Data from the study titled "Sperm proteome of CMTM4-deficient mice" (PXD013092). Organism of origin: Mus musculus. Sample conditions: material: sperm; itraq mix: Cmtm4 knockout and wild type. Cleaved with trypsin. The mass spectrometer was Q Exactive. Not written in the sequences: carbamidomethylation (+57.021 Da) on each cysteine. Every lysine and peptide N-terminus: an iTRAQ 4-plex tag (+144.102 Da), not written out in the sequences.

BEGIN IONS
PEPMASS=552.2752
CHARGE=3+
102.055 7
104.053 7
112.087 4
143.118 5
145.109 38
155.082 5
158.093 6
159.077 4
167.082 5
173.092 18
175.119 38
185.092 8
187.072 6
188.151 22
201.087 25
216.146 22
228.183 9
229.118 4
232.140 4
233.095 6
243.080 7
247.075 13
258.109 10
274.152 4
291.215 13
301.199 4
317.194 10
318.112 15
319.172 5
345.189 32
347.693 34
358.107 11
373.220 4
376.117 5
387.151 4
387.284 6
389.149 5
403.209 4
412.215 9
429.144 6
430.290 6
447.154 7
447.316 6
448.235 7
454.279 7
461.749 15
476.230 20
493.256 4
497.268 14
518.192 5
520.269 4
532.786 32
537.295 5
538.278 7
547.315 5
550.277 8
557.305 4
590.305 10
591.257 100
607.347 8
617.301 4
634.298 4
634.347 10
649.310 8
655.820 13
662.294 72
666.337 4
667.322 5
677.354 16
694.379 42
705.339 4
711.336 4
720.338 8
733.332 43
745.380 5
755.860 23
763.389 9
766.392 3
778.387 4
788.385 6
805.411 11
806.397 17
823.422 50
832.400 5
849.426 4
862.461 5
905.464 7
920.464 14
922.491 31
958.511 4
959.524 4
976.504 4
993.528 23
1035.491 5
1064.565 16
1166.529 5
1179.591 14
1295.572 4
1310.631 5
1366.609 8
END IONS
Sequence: AEMDAAVESCKR
P(correct): 99%
PTMs: only the fixed ones; Calculated monoisotopic mass: 1653.8058 Da; Mass error: -1.2 ppm; Share of listed intensity explained: 75%; Backbone bonds with an ion: 11 of 11; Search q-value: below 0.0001; Source protein: Methylmalonate-semialdehyde/malonate-semialdehyde dehydrogenase [acylating], mitochondrial (Aldh6a1, Q9EQ20); Location: 77-88; Neutral mass: 1653.804 Da; Order not shown by the fragments: none
Ion assignments: 175.119: y1; 447.316: y2; 607.347: y3; 694.379: y4; 347.693: y4²⁺; 823.422: y5; 412.215: y5²⁺; 922.491: y6; 461.749: y6²⁺; 993.528: y7; 497.268: y7²⁺; 1064.565: y8; 532.786: y8²⁺; 1179.591: y9; 590.305: y9²⁺; 1310.631: y10; 655.820: y10²⁺; 720.338: y11²⁺; 216.146: b1; 345.189: b2; 476.230: b3; 591.257: b4; 662.294: b5; 733.332: b6; 832.400: b7; 158.093: y1-NH3; 430.290: y2-NH3; 677.354: y4-NH3; 805.411: y5-H2O; 806.397: y5-NH3; 403.209: y5-H2O²⁺; 905.464: y6-NH3; 976.504: y7-NH3; 711.336: y11-H2O²⁺; 188.151: a1; 317.194: a2; 448.235: a3; 634.298: a5; 705.339: a6; 159.077: DA-CO internal; 187.072: DA internal; 229.118: VE internal; 247.075: MD internal; 258.109: DAA internal; 318.112: MDA internal; 358.107: EMD-H2O internal; 376.117: EMD internal; 389.149: MDAA internal; 447.154: EMDA internal; 520.269: SCK internal; 649.310: ESCK internal; 102.055: imm E; 104.053: imm M; 112.087: imm R-NH3; 145.109: intact tag